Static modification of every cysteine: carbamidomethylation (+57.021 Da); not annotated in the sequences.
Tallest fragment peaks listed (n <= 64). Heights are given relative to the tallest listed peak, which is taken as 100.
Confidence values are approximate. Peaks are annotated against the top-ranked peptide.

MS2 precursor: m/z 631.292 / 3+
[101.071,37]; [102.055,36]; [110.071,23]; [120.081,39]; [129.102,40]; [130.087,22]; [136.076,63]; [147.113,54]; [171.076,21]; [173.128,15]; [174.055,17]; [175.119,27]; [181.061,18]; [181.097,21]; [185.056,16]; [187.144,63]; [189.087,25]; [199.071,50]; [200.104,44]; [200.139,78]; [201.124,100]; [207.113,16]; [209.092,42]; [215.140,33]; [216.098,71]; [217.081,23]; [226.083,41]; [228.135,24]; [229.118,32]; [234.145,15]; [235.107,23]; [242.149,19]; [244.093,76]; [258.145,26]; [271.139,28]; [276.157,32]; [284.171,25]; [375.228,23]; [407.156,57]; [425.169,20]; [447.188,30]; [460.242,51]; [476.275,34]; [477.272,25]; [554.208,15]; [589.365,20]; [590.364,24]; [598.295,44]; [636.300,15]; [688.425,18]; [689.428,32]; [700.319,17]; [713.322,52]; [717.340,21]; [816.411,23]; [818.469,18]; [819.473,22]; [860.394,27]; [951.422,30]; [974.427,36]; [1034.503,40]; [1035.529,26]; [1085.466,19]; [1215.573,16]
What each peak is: 147.113: y1, 284.171: y2, 271.139: y4 2+, 598.295: y5, 713.322: y6, 860.394: y7, 974.427: y8, 1215.573: y10, 244.093: b2, 407.156: b3, 129.102: y1-H2O, 130.087: y1-NH3, 1085.466: y9-NH3, 226.083: b2-H2O, 216.098: a2, 101.071: imm Q, 102.055: imm E, 110.071: imm H, 120.081: imm F, 136.076: imm Y
What it could be:
1. NEYAAQLQNFN[Deamidated]GEQHK (99%)
Modified residues: deamidation on N11 | Backbone bonds with an ion: 10 of 15 | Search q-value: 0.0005 | Neutral mass: 1890.854 Da

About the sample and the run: The study's record names Homo sapiens and Mus musculus. Conditions of this sample: material: pancreatic islets. The digestion used trypsin. Fragment spectra were generated by HCD and measured on Q Exactive.